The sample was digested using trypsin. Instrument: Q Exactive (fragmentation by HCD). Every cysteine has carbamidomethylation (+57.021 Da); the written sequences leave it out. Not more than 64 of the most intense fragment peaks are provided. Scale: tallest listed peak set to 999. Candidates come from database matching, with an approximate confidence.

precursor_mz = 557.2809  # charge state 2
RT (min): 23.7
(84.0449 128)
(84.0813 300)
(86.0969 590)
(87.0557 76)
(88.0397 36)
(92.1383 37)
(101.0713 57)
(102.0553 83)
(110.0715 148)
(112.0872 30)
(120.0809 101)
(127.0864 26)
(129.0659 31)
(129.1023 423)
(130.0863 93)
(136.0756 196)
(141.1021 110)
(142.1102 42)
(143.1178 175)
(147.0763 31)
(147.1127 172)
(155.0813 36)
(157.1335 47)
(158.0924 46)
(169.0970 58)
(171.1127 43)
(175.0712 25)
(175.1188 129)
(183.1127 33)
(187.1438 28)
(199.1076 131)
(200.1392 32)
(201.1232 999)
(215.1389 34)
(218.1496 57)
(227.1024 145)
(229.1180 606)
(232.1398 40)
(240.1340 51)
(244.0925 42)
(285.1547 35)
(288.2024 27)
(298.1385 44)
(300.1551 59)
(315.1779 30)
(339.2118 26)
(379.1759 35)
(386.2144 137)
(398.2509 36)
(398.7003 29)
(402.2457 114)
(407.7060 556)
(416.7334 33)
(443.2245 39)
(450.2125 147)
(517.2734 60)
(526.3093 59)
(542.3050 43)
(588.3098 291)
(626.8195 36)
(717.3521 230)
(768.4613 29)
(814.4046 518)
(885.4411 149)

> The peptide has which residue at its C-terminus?
Arginine, symbol R.

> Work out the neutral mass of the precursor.
1112.547 Da; that is (m/z − 1.00728) times 2.

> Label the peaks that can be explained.
  84.0449 immonium E-H2O
  86.0969 immonium L/I
  87.0557 immonium N
  88.0397 a1
  102.0553 immonium E
  112.0872 immonium R-NH3
  141.1021 internal-AP-CO
  158.0924 y1-NH3
  169.0970 internal-AP
  175.1188 y1
  199.1076 internal-PE-CO
  201.1232 a2
  227.1024 internal-PE
  229.1180 b2
  288.2024 y2
  298.1385 internal-APE
  300.1551 b3
  398.7003 y7-H2O 2+
  402.2457 y3
  407.7060 y7 2+
  443.2245 y8 2+
  517.2734 y4
  588.3098 y5
  717.3521 y6
  814.4046 y7
  885.4411 y8

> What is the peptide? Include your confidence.
DIAPEADNLR - 99%

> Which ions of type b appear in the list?
b2 and b3.

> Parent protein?
Xylose isomerase (xylA2, L7VN56, Thermoclostridium stercorarium), residues 105 to 114.